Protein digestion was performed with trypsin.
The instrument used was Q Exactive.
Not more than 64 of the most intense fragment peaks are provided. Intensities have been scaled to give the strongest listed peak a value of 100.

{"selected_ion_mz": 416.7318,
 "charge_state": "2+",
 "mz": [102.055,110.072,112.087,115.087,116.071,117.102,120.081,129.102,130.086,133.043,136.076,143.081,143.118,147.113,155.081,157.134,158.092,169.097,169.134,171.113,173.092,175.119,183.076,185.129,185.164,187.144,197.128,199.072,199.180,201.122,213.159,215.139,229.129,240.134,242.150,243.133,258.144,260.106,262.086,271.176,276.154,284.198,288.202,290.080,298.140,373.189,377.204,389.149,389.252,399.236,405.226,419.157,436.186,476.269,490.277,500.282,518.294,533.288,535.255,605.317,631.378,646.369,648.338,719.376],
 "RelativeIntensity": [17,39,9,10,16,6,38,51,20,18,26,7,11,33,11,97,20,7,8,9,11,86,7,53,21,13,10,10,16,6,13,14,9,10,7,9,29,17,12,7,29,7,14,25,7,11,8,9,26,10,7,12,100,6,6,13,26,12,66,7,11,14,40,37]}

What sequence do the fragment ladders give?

The precursor has m/z 416.7318 and charge 2+, which gives a neutral mass of 831.449 Da.

y ladder as read from the C-terminus, with water plus a proton (19.018) as the base:
y1 147.113: +128.095 = K
y2 276.154: +129.041 = E
y3 436.186: +160.032 = C(+57.02)
y4 535.255: +99.069 = V
y5 648.338: +113.083 = L/I
y6 719.376: +71.038 = A
Taking the last y ion from MH+ leaves 113.08 = L/I

Matched peptide: LAIVC[Carbamidomethyl]EK. Calculated mass: 831.452 Da. Caveat: nothing in these steps tells L from I.

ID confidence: confident
Fragment matches: Imm-E (102.055); y1-18 (129.102); y1-17 (130.086); Imm-C(cam) (133.043); y1 (147.113); a2 (157.134); b2 (185.129); y2-18 (258.144); y2 (276.154); internal AIV (284.198); internal IVC[Carbamidomethyl] (373.189); internal VC[Carbamidomethyl]E (389.149); y3-17 (419.157); y3 (436.186); y4 (535.255); y5 (648.338); y6 (719.376)